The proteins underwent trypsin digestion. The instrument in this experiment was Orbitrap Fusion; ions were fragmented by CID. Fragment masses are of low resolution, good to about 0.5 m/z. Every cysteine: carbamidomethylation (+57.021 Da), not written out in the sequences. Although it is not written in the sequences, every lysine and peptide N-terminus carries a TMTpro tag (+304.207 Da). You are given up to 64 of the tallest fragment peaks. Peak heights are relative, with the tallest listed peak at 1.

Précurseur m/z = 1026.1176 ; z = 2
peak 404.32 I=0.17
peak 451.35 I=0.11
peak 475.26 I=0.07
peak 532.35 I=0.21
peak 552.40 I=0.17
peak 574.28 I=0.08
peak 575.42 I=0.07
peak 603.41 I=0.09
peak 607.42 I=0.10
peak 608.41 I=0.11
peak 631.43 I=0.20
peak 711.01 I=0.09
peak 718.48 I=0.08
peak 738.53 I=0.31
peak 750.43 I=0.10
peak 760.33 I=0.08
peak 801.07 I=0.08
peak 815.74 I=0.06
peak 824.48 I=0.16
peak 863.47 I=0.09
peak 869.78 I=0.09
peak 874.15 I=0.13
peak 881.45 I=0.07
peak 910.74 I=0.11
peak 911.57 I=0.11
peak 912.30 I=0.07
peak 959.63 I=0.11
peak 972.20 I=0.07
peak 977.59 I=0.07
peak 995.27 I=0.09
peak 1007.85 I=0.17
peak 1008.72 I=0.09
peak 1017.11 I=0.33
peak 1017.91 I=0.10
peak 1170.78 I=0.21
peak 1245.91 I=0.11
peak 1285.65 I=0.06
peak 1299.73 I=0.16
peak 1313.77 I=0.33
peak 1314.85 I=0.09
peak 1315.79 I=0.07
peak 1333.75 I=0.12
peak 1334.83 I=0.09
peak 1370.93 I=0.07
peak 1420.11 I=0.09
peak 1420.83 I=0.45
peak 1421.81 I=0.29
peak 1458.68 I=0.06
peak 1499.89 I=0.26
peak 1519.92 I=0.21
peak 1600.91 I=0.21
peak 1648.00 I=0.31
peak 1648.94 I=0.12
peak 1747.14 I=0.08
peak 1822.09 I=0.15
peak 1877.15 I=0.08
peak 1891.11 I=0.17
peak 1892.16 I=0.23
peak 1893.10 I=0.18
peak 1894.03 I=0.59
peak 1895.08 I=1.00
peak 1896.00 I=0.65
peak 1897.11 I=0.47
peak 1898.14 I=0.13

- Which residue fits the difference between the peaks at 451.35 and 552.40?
  A difference of 101.05 is observed; it matches threonine (T), residue mass 101.05.

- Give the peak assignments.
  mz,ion
451.35,y1
552.40,y2
738.53,y4
1170.78,y5
1333.75,y6
1420.83,y7
711.01,y7²⁺
1519.92,y8
760.33,y8²⁺
1648.00,y9
824.48,y9²⁺
404.32,b1
532.35,b2
631.43,b3
718.48,b4
881.45,b5
1313.77,b6
1370.93,b7
1499.89,b8
750.43,b8²⁺
1600.91,b9
801.07,b9²⁺
815.74,y9-H2O²⁺
863.47,b5-H2O
603.41,a3
1017.11,p-H2O²⁺
1314.85,b6 iso1
1334.83,y6 iso1
1421.81,y7 iso1
1648.94,y9 iso1

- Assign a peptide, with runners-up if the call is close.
  VQVSYKGETK
Assignment confidence: confident